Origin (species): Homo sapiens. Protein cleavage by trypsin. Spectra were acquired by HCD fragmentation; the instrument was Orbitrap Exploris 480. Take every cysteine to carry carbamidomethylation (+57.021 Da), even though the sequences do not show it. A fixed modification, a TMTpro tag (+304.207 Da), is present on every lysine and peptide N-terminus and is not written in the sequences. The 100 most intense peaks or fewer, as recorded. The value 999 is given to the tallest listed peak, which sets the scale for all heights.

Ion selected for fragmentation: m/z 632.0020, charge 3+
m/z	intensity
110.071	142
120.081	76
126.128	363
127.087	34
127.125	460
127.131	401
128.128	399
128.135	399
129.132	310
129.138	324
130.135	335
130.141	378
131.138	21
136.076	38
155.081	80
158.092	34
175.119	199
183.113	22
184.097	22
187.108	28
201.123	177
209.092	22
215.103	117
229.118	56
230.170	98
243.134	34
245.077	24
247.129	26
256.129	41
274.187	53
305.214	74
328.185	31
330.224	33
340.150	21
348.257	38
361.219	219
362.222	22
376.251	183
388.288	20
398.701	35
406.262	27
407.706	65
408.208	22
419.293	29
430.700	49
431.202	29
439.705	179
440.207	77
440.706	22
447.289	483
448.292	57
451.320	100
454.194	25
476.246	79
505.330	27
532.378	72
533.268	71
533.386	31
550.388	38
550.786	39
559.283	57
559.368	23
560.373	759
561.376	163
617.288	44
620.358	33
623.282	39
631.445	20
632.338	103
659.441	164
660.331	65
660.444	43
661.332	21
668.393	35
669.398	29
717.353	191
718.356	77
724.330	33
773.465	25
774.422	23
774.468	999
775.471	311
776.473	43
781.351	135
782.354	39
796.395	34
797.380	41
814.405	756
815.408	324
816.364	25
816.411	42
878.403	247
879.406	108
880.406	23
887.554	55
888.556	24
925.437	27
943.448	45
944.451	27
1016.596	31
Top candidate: AALVDLEPGTM[Oxidation]DSVR (prob. 99%)
PTMs: oxidation on M11; Monoisotopic mass: 1892.9838 Da; Error: +0.2 ppm; Backbone bonds with an ion: 14 of 14; Protein match: Tubulin beta-6 chain (TUBB6, Q9BUF5); Observed mass: 1892.984 Da; Order not fixed by the main ion series: none
Marked peaks:
126.128 → reporter ion
127.087 → internal PG-CO
127.125 → reporter ion
127.131 → reporter ion
128.128 → reporter ion
128.135 → reporter ion
129.132 → reporter ion
129.138 → reporter ion
130.135 → reporter ion
130.141 → reporter ion
131.138 → reporter ion
155.081 → internal PG
158.092 → y1-NH3
175.119 → y1
187.108 → internal SV
201.123 → internal DL-CO
215.103 → internal VD
229.118 → internal DL
243.134 → internal LE
256.129 → internal PGT
274.187 → y2
305.214 → intact tag
328.185 → internal LVD
348.257 → a1
361.219 → y3
362.222 → y3 isotope
376.251 → b1
407.706 → y8-CH4SO++
408.208 → y8-CH4SO++ isotope
419.293 → a2
430.700 → y8-H2O++
431.202 → y8-H2O++ isotope
439.705 → y8++
440.207 → y8++ isotope
440.706 → y8++ 2nd isotope
447.289 → b2
448.292 → b2 isotope
476.246 → y4
532.378 → a3
533.386 → a3 isotope
559.283 → y5-CH4SO
560.373 → b3
561.376 → b3 isotope
623.282 → y5
631.445 → a4
659.441 → b4
660.331 → y6-CH4SO
660.444 → b4 isotope
661.332 → y6-CH4SO isotope
717.353 → y7-CH4SO
718.356 → y7-CH4SO isotope
724.330 → y6
774.468 → b5
775.471 → b5 isotope
776.473 → b5 2nd isotope
781.351 → y7
782.354 → y7 isotope
814.405 → y8-CH4SO
815.408 → y8-CH4SO isotope
816.411 → y8-CH4SO 2nd isotope
878.403 → y8
879.406 → y8 isotope
880.406 → y8 2nd isotope
887.554 → b6
888.556 → b6 isotope
943.448 → y9-CH4SO
944.451 → y9-CH4SO isotope
1016.596 → b7